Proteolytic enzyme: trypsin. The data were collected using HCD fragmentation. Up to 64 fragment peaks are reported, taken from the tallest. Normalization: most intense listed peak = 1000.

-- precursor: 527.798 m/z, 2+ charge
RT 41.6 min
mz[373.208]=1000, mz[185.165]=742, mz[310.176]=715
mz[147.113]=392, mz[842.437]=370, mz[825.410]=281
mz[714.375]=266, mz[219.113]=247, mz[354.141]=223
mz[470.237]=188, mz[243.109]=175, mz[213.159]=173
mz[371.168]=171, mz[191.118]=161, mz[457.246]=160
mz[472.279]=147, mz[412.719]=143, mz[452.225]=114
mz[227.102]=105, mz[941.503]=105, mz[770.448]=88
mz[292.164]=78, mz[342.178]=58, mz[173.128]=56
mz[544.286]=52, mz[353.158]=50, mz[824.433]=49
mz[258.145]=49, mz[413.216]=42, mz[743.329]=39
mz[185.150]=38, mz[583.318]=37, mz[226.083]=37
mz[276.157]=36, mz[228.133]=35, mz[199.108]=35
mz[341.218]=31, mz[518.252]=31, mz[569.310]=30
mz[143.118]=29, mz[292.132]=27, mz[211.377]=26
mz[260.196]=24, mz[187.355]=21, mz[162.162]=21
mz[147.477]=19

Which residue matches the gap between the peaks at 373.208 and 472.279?
Peak-to-peak difference 99.071; matches valine (V), residue mass 99.068.

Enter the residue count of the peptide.
A total of 9 residues.

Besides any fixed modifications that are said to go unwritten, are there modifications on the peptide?
No, there is none to report.

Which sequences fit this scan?
IVQNQVPEK (99%)

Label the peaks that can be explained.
{"147.113": "y1+", "276.157": "y2+", "373.208": "y3+", "472.279": "y4+", "714.375": "y6+", "842.437": "y7+", "941.503": "y8+", "213.159": "b2+", "341.218": "b3+", "583.318": "b5+", "258.145": "y2-H2O+", "824.433": "y7-H2O+", "825.410": "y7-NH3+", "412.719": "y7-H2O++", "185.165": "a2+", "199.108": "int(PE-CO)", "227.102": "int(PE)", "228.133": "int(VQ)", "243.109": "int(QN)", "342.178": "int(VQN)", "371.168": "int(QNQ)", "470.237": "int(VQNQ)"}